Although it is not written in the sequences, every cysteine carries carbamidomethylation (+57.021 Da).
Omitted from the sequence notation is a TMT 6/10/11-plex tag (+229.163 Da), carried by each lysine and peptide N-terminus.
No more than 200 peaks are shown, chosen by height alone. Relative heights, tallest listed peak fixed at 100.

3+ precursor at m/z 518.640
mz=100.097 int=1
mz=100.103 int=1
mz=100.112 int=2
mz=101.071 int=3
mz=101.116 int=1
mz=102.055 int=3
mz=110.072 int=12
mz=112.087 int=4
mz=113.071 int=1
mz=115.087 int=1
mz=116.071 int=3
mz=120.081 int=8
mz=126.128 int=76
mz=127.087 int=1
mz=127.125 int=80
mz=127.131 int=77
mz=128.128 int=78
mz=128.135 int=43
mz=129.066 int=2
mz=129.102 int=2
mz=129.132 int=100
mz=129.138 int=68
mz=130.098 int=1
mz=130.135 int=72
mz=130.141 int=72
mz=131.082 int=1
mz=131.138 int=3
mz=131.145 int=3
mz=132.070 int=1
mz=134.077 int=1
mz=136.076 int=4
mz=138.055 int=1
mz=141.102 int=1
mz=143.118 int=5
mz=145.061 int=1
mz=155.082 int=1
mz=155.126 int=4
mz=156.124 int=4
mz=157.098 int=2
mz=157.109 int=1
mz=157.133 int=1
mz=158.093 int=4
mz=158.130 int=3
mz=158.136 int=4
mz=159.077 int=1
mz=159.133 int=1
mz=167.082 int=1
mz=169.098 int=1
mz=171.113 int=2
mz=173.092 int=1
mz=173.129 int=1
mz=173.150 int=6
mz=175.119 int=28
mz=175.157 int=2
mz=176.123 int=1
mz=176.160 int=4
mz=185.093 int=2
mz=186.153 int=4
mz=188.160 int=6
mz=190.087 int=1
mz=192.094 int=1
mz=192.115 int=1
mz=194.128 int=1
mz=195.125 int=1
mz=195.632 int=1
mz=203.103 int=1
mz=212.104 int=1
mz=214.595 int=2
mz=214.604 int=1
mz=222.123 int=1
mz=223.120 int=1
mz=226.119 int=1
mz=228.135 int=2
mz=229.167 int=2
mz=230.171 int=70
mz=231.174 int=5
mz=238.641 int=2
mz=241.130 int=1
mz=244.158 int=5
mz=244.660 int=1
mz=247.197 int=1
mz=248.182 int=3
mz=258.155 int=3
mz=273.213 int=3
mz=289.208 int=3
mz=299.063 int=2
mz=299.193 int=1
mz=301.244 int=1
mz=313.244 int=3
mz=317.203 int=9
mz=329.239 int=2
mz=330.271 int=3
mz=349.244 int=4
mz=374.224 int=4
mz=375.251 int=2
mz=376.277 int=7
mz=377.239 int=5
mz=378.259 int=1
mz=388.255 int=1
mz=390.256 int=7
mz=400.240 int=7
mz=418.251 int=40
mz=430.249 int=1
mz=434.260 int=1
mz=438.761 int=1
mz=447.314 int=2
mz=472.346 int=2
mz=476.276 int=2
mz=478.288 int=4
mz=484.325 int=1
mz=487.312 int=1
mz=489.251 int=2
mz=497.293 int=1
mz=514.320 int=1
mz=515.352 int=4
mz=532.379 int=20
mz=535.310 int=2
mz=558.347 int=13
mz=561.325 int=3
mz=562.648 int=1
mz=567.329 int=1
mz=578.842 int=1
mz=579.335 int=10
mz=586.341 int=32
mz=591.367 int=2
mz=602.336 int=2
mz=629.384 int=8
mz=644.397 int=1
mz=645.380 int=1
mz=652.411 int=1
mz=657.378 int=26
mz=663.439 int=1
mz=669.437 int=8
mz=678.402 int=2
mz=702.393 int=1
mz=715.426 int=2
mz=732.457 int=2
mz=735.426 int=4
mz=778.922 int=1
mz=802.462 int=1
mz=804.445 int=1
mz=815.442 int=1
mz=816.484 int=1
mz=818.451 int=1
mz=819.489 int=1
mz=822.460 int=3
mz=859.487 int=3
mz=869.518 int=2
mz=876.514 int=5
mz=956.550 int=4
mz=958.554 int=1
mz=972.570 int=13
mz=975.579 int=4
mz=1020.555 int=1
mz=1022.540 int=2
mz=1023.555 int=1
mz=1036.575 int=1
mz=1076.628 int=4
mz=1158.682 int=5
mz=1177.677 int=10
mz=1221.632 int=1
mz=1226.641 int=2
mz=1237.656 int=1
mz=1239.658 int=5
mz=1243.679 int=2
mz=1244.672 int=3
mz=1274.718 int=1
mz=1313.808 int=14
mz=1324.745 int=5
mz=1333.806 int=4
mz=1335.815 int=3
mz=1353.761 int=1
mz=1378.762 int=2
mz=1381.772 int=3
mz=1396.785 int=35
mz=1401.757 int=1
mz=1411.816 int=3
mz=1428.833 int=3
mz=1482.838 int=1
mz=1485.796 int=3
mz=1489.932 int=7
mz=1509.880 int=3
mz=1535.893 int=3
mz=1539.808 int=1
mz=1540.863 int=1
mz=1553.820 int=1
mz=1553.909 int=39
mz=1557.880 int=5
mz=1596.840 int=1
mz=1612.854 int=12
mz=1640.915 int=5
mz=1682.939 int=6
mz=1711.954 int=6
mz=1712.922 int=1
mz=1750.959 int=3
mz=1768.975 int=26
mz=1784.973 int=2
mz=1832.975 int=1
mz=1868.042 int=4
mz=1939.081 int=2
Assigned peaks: 175.12 [y1+], 532.38 [y2+], 732.46 [y4+], 819.49 [y5+], 876.51 [y6+], 438.76 [y6++], 975.58 [y7+], 1076.63 [y8+], 1177.68 [y9+], 377.24 [b1+], 478.29 [b2+], 579.34 [b3+], 678.40 [b4+], 735.43 [b5+], 822.46 [b6+], 1022.54 [b8+], 157.11 [y1-H2O+], 158.09 [y1-NH3+], 515.35 [y2-NH3+], 644.40 [y3-NH3+], 715.43 [y4-NH3+], 802.46 [y5-NH3+], 859.49 [y6-NH3+], 430.25 [y6-NH3++], 958.55 [y7-NH3+], 561.33 [b3-H2O+], 804.45 [b6-H2O+], 349.24 [a1+], 1553.91 [precursor+], 102.06 [immonium E], 112.09 [immonium R-NH3], 120.08 [immonium F], 230.17 [cleaved tag], 126.13 [reporter ion], 127.13 [reporter ion], 127.13 [reporter ion], 128.13 [reporter ion], 128.14 [reporter ion], 129.13 [reporter ion], 129.14 [reporter ion], 130.14 [reporter ion], 130.14 [reporter ion], 131.14 [reporter ion], 131.15 [reporter ion], 176.12 [y1+ M+1], 231.17 [cleaved tag M+1]
Sequences that fit: {"FTTVGSAEKR": 0.99}
PTMs: only the fixed ones
Chemical formula: C63[13C]8H118N16[15N]2O20
Share of listed intensity explained: 63%
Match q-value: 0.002
From protein: Fatty acid synthase (FASN, P49327)
Residues: 1696-1705
Species: Homo sapiens
Observed mass: 1552.898 Da
Residues whose order the peaks leave open: A7-E8

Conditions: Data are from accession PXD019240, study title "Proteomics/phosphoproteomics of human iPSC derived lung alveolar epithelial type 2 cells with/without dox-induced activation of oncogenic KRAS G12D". Biological source: Homo sapiens. The sample: strain: iPSC line with NKX2-1 GFP and SFTPC tdTomato reporters; material: iPSC-derived alveolar epithelial type 2 cells; genotype: doxycycline-inducible KRAS G12D in AAVS1; extract: whole proteome; tmt mix: doxycycline vs vehicle. enzyme=trypsin. Recorded on Q Exactive HF-X. Fragments with a clear isotope pattern were recalculated as singly charged ions.